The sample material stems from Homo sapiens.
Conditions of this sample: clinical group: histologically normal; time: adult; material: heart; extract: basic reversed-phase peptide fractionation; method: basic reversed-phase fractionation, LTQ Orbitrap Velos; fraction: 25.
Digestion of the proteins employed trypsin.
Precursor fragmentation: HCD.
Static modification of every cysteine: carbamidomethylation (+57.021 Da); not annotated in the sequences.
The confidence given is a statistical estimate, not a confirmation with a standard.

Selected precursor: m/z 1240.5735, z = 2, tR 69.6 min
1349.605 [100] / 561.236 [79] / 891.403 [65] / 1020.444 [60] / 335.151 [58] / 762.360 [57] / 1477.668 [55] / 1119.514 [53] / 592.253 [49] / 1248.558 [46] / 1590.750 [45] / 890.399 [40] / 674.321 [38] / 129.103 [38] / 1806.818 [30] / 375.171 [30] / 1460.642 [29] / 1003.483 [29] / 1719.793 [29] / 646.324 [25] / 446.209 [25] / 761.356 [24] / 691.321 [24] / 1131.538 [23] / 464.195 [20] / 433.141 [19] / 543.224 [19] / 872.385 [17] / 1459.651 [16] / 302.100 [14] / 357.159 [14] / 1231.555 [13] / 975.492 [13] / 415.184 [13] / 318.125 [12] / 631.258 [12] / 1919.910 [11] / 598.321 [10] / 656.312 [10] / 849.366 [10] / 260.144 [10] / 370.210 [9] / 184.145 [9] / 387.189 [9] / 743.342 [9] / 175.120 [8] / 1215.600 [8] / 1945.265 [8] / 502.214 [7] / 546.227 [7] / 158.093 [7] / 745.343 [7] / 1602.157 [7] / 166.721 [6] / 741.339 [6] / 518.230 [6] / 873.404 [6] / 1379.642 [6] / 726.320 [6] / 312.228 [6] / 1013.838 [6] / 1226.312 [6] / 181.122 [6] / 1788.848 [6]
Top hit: KMDADLSQ[Deamidated]LQTEVEEAVQECR [99%]
Formula: C100H166N28O41S2
Matched intensity: 85%
Cleavages seen: 19 of 20
From protein: Myosin-7 (MYH7, P12883)
Location: 1729-1749
Taxon: Homo sapiens
Observed mass: 2479.132 Da
Stretches of unproven order: K1-M2
Labelled peaks: 158.093 is y1-NH3 | 175.120 is y1 | 260.144 is b2 | 302.100 is internal DAD | 318.125 is y2-NH3 | 335.151 is y2 | 357.159 is b3-H2O | 375.171 is b3 | 387.189 is internal ADLS | 415.184 is internal DADL | 433.141 is internal MDAD | 446.209 is b4 | 464.195 is y3 | 543.224 is b5-H2O | 561.236 is b5 | 592.253 is y4 | 646.324 is a6 | 656.312 is b6-H2O | 674.321 is b6 | 691.321 is y5 | 743.342 is b7-H2O | 761.356 is b7 | 762.360 is y6 | 872.385 is b8-H2O | 890.399 is b8 | 891.403 is y7 | 975.492 is a9 | 1003.483 is b9 | 1020.444 is y8 | 1119.514 is y9 | 1131.538 is b10 | 1248.558 is y10 | 1349.605 is y11 | 1459.651 is y12-H2O | 1460.642 is y12-NH3 | 1477.668 is y12 | 1590.750 is y13 | 1719.793 is y14 | 1806.818 is y15 | 1919.910 is y16